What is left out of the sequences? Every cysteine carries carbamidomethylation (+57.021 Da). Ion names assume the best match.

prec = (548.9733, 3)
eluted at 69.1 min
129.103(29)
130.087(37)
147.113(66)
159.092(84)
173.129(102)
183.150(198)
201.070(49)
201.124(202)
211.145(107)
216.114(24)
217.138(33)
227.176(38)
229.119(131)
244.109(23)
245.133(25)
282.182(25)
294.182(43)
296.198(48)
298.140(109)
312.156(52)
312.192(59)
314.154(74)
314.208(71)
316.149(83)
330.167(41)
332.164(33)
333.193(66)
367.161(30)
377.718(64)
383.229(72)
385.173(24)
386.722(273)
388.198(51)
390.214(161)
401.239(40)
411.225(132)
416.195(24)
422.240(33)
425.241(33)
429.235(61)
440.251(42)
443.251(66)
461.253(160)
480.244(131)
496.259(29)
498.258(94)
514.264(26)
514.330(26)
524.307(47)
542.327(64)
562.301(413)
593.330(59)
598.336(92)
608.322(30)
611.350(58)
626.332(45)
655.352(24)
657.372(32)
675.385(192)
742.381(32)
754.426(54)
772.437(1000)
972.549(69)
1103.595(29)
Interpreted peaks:
129.103  y1-H2O+
130.087  y1-NH3+
147.113  y1+
159.092  imm(W)
183.150  LP-CO internal
201.124  a2+
211.145  LP internal
216.114  GW-CO internal
217.138  LM-CO internal
227.176  IL internal
229.119  b2+
244.109  GW internal
245.133  LM internal
294.182  PLT-H2O internal
296.198  SIL-H2O internal
298.140  b3-H2O+
312.156  ESI-H2O internal
312.192  PLT internal
314.154  LMS-H2O internal
314.208  SIL internal
316.149  b3+
330.167  ESI internal
332.164  LMS internal
333.193  y2+
377.718  y7-H2O++
383.229  PLTA internal
386.722  y7++
390.214  y3+
401.239  a4+
411.225  b4-H2O+
416.195  TAGW internal
429.235  b4+
440.251  PLTAG internal
443.251  ESIL internal
461.253  y4+
524.307  b5-H2O+
562.301  y5+
626.332  PLTAGW internal
655.352  b6-H2O+
657.372  y6-H2O+
675.385  y6+
742.381  b7-H2O+
754.426  y7-H2O+
772.437  y7+
972.549  y9+
1103.595  y10+
Suggested sequence: VESILMSLPLTAGWK
Probability correct: 99%
Precursor error: +1.5 ppm | Intensity explained: 83% | Backbone bonds with an ion: 12 of 14 | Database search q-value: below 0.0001 | Order not shown by the fragments: V1-E2, S7-L8

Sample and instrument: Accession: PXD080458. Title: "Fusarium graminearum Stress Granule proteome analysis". The biological source of the sample is Fusarium graminearum. Experimental condition: extract: stress granule-enriched fraction. Proteolysis: trypsin. Spectrometer: Q Exactive.